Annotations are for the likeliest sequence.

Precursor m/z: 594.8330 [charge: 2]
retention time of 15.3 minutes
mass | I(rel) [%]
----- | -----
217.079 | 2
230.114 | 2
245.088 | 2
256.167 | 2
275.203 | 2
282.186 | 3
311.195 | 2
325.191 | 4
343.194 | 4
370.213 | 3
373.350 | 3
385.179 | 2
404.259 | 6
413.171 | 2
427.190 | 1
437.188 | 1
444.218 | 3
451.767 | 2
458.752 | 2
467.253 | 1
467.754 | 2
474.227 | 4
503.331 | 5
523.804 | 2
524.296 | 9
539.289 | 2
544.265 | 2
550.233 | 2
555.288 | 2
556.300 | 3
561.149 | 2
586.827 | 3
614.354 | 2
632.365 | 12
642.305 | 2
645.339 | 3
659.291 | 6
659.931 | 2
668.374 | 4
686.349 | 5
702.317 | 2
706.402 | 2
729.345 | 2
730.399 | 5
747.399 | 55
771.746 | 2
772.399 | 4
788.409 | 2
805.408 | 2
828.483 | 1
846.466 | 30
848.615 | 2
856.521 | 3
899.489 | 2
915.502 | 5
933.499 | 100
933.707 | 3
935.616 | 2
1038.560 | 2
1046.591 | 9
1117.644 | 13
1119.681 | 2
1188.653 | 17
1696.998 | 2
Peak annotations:
ion	m/z
b3	256.17
y2	275.20
b4-H2O	325.19
b4	343.19
y3	404.26
y8^2+	467.25
y4	503.33
y9^2+	523.80
b6-H2O	539.29
y5-H2O	614.35
y5	632.37
b7	686.35
y6	747.40
y7	846.47
y8-H2O	915.50
y8	933.50
y9	1046.59
y10	1117.64
precursor	1188.65
Proposed peptide: AALSVDEVEKK, probability 0.99
Modified residues: none
Formula: C51H89N13O19
Theoretical neutral mass: 1187.6398 Da
Precursor mass error: +9.8 ppm
Explained intensity: 71%
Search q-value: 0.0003
From protein: Eukaryotic translation initiation factor 4 gamma 1 (Eif4g1, Q6NZJ6)
Protein's organism: Mus musculus

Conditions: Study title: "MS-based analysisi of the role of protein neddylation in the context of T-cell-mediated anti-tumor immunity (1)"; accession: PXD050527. Organism of origin: Mus musculus. Experimental condition: extract: SDS-PAGE lane, in-gel tryptic digest. Proteins were subjected to digestion with trypsin. Measurements were performed with timsTOF Pro as the instrument.